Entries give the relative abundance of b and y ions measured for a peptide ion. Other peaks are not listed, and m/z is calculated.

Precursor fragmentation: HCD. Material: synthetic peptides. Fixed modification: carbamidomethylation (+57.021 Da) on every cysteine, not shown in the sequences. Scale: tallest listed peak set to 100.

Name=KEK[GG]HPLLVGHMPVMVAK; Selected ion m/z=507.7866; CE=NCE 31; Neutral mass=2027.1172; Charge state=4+
[147.113:25] <y1>
[218.150:14] <y2>
[258.145:5] <b2>
[317.218:9] <y3>
[319.174:5] <b4^2+>
[322.694:36] <y6^2+>
[388.214:4] <y7^2+>
[418.575:32] <b10^3+>
[424.243:13] <b6^2+>
[448.259:19] <y4>
[462.255:10] <b11^3+>
[464.602:8] <y13^3+>
[480.785:10] <b7^2+>
[485.254:6] <y9^2+>
[494.606:4] <b12^3+>
[500.283:8] <b3>
[527.629:24] <b13^3+>
[530.319:7] <b8^2+>
[534.788:4] <y10^2+>
[547.327:10] <y5>
[558.830:49] <b9^2+>
[571.309:7] <b14^3+>
[591.330:14] <y11^2+>
[627.359:69] <b10^2+>
[637.342:42] <b4>
[644.380:100] <y6>
[647.872:3] <y12^2+>
[692.880:21] <b11^2+>
[696.399:8] <y13^2+>
[775.420:10] <y7>
[790.940:9] <b13^2+>
[847.478:4] <b6>
[856.460:17] <b14^2+>
[1059.631:4] <b8>
[1116.652:11] <b9>

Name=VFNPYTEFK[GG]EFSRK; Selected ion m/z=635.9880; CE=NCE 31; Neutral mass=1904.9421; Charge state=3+
[147.113:3] <y1>
[247.144:23] <b2>
[303.214:2] <y2>
[361.187:6] <b3>
[390.246:3] <y3>
[528.285:3] <y7^2+>
[537.314:5] <y4>
[592.807:2] <y8^2+>
[643.330:12] <y9^2+>
[666.357:6] <y5>
[724.862:16] <y10^2+>
[773.388:100] <y11^2+>
[830.410:51] <y12^2+>
[903.944:10] <y13^2+>
[908.495:6] <y6>
[1055.563:6] <y7>
[1184.606:5] <y8>
[1285.654:10] <y9>
[1448.717:2] <y10>
[1545.770:1] <y11>

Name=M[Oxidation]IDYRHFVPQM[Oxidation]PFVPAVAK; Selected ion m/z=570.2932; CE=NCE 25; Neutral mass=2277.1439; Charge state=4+
[147.113:2] <y1>
[218.150:4] <y2>
[243.158:11] <y5^2+>
[261.127:1] <b2>
[292.692:2] <y6^2+>
[317.218:3] <y3>
[376.154:1] <b3>
[388.255:2] <y4>
[392.527:3] <b9^3+>
[414.753:27] <y8^2+>
[435.213:23] <b10^3+>
[484.225:51] <b11^3+>
[485.308:81] <y5>
[488.270:3] <y9^2+>
[490.226:5] <b7^2+>
[516.576:1] <b12^3+>
[539.761:28] <b8^2+>
[552.299:1] <y10^2+>
[565.599:1] <b13^3+>
[584.377:39] <y6>
[588.287:8] <b9^2+>
[600.826:2] <y11^2+>
[652.316:100] <b10^2+>
[695.318:1] <b5>
[725.834:72] <b11^2+>
[731.445:9] <y7>
[828.498:74] <y8>
[847.895:10] <b13^2+>
[897.429:3] <b14^2+>
[979.445:2] <b7>
[1078.514:15] <b8>

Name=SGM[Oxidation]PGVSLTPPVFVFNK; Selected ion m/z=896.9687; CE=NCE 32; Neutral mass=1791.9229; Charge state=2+
[147.113:3] <y1>
[261.156:9] <y2>
[292.096:16] <b3>
[408.224:15] <y3>
[446.170:9] <b5>
[474.271:2] <y8^2+>
[507.293:10] <y4>
[545.239:14] <b6>
[632.271:2] <b7>
[654.361:15] <y5>
[745.355:2] <b8>
[751.424:8] <y14^2+>
[753.429:1] <y6>
[846.403:3] <b9>
[850.482:8] <y7>
[947.535:100] <y8>
[1048.583:26] <y9>
[1161.667:8] <y10>
[1248.699:27] <y11>
[1347.767:3] <y12>
[1404.789:2] <y13>
[1501.841:9] <y14>

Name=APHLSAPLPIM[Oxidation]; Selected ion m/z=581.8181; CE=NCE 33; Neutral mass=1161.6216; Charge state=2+
[166.053:100] <y1>
[169.097:1] <b2>
[279.137:15] <y2>
[306.156:6] <b3>
[337.685:8] <b7^2+>
[376.190:50] <y3>
[394.227:4] <b8^2+>
[419.240:9] <b4>
[442.753:13] <b9^2+>
[489.274:1] <y4>
[506.272:11] <b5>
[577.309:21] <b6>
[586.327:2] <y5>
[657.364:2] <y6>
[674.362:7] <b7>
[787.446:49] <b8>
[884.499:3] <b9>
[997.583:15] <b10>

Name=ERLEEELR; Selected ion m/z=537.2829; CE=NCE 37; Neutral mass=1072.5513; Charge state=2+
[175.119:59] <y1>
[286.151:15] <b2>
[288.203:100] <y2>
[399.235:6] <b3>
[417.246:18] <y3>
[472.762:56] <y7^2+>
[528.278:74] <b4>
[546.288:29] <y4>
[657.320:47] <b5>
[675.331:32] <y5>
[786.363:74] <b6>
[788.415:50] <y6>
[899.447:9] <b7>

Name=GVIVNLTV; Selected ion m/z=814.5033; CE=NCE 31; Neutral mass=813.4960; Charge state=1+
[219.134:27] <y2>
[270.181:100] <b3>
[332.218:9] <y3>
[369.250:24] <b4>
[483.293:47] <b5>
[596.377:61] <b6>
[697.424:19] <b7>

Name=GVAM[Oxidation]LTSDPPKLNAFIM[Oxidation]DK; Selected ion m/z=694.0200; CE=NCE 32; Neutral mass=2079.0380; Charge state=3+
[147.113:7] <y1>
[157.097:15] <b2>
[228.134:18] <b3>
[262.140:8] <y2>
[375.170:8] <b4>
[409.175:9] <y3>
[488.254:2] <b5>
[522.259:6] <y4>
[548.297:2] <y9^2+>
[589.301:2] <b6>
[596.823:9] <y10^2+>
[645.350:100] <y11^2+>
[669.328:5] <y5>
[702.863:3] <y12^2+>
[740.365:4] <y6>
[746.379:5] <y13^2+>
[796.903:16] <y14^2+>
[853.445:12] <y15^2+>
[854.408:10] <y7>
[926.963:2] <y16^2+>
[962.481:4] <y17^2+>
[967.492:7] <y8>
[1095.587:2] <y9>
[1192.639:6] <y10>
[1289.692:12] <y11>
[1491.751:1] <y13>
[1592.799:1] <y14>

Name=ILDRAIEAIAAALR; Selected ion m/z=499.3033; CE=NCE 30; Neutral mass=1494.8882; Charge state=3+
[175.119:6] <y1>
[227.175:4] <b2>
[251.161:3] <y5^2+>
[288.203:4] <y2>
[341.716:3] <b6^2+>
[359.240:18] <y3>
[406.237:8] <b7^2+>
[430.277:46] <y4>
[441.756:11] <b8^2+>
[498.303:3] <b4>
[501.314:100] <y5>
[569.341:5] <b5>
[614.398:15] <y6>
[635.367:27] <y12^2+>
[682.425:10] <b6>
[685.436:10] <y7>
[691.909:29] <y13^2+>
[811.467:22] <b7>
[814.478:4] <y8>
[882.504:68] <b8>
[995.588:8] <b9>

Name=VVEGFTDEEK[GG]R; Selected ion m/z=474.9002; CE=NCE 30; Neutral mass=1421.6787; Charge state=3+
[175.119:30] <y1>
[199.144:66] <b2>
[328.187:4] <b3>
[338.175:1] <y4^2+>
[385.208:5] <b4>
[395.688:5] <y5^2+>
[417.257:43] <y2>
[446.212:28] <y6^2+>
[519.746:20] <y7^2+>
[532.277:3] <b5>
[546.299:54] <y3>
[548.257:15] <y8^2+>
[612.778:16] <y9^2+>
[662.312:7] <y10^2+>
[675.342:63] <y4>
[790.369:100] <y5>
[891.417:90] <y6>
[1038.485:10] <y7>
[1095.506:23] <y8>
[1224.549:2] <y9>

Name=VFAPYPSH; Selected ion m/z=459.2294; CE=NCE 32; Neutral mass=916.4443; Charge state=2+
[156.077:34] <y1>
[243.109:13] <y2>
[247.144:47] <b2>
[300.642:27] <y5^2+>
[318.181:3] <b3>
[336.161:4] <y6^2+>
[340.162:100] <y3>
[503.225:16] <y4>
[600.278:25] <y5>
[671.315:18] <y6>

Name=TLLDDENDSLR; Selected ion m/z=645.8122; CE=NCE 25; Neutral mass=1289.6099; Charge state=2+
[175.119:3] <y1>
[215.139:71] <b2>
[288.203:2] <y2>
[328.223:9] <b3>
[375.235:6] <y3>
[443.250:4] <b4>
[490.262:4] <y4>
[538.746:32] <y9^2+>
[558.277:2] <b5>
[595.288:6] <y10^2+>
[604.305:10] <y5>
[733.348:11] <y6>
[848.374:26] <y7>
[963.401:70] <y8>
[1076.485:100] <y9>
[1189.570:1] <y10>